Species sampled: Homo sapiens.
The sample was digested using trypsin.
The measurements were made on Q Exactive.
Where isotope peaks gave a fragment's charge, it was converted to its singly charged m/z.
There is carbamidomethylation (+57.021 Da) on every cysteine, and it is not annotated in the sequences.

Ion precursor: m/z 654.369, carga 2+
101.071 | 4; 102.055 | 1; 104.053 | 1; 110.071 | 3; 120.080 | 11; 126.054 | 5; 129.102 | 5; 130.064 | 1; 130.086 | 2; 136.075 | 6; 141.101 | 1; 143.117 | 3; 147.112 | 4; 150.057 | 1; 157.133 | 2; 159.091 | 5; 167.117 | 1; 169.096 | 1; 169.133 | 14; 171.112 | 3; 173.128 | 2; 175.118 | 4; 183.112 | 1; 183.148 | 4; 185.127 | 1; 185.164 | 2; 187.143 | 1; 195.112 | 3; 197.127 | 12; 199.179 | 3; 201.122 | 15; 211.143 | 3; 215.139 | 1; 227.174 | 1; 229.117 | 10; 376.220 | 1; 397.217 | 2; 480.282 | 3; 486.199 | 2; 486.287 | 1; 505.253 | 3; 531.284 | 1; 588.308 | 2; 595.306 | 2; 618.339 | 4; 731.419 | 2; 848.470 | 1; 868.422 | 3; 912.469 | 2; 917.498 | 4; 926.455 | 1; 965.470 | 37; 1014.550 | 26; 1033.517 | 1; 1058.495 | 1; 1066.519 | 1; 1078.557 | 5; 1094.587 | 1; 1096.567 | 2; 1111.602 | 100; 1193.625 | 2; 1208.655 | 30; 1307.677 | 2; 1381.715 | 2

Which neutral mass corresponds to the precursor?
Multiplying (m/z − 1.00728) by 2 gives a neutral mass of 1306.723 Da.

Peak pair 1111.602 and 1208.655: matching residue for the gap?
The distance between the peaks is 97.053, which fits the residue mass of proline (P), 97.053.

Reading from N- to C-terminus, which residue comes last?
It is arginine (R).

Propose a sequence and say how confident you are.
VPPPWLIAMQR - 0.99

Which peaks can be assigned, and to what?
101.071 (Q immonium); 104.053 (M immonium); 157.133 (int(IA-28)); 159.091 (W immonium); 167.117 (int(PP-28)); 169.133 (a2); 175.118 (y1); 185.127 (int(IA)); 195.112 (int(PP)); 197.127 (b2); 199.179 (int(LI-28)); 227.174 (int(LI)); 505.253 (y4); 618.339 (y5); 731.419 (y6); 917.498 (y7); 1014.550 (y8); 1111.602 (y9); 1208.655 (y10)

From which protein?
Splicing factor 3B subunit 2 (SF3B2, Q13435), residues 628 to 638.